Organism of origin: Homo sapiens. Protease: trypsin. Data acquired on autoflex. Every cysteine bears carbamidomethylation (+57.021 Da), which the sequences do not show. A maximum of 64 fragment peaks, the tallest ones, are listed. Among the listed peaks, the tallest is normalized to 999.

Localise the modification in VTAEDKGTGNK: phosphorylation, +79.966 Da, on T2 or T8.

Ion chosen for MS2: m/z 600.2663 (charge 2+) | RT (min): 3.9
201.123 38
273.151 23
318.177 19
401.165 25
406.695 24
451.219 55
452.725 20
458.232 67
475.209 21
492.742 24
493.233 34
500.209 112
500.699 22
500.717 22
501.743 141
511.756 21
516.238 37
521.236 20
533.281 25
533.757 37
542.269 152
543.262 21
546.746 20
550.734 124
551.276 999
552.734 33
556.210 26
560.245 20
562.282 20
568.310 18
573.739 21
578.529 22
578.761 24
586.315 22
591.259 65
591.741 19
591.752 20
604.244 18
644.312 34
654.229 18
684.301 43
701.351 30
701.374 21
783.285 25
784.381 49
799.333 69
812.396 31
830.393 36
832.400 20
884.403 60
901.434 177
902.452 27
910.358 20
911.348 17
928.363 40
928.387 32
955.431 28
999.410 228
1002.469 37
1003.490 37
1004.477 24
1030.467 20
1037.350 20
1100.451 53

Result: site T8, VTAEDKGT[+79.9663]GNK. The ions y9(2+) at 500.209, y7 at 799.333 and y9 at 999.410 fit T8 and not T2.

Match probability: 0.99
What each peak is:
201.12	b2
318.18	y3
451.22	y9-H3PO4(2+)
458.23	y5-H3PO4
500.21	y9(2+)
501.74	y10-H3PO4(2+)
516.24	b5
550.73	y10(2+)
551.28	prec-H3PO4(2+)
556.21	y5
591.26	prec-H2O(2+)
591.75	prec-NH3(2+)
684.30	y6
701.35	b7
784.38	b8-H3PO4
799.33	y7
830.39	y8-H3PO4
901.43	y9-H3PO4
910.36	y8-H2O
911.35	y8-NH3
928.39	y8
955.43	b10-H3PO4
999.41	y9
1002.47	y10-H3PO4
1100.45	y10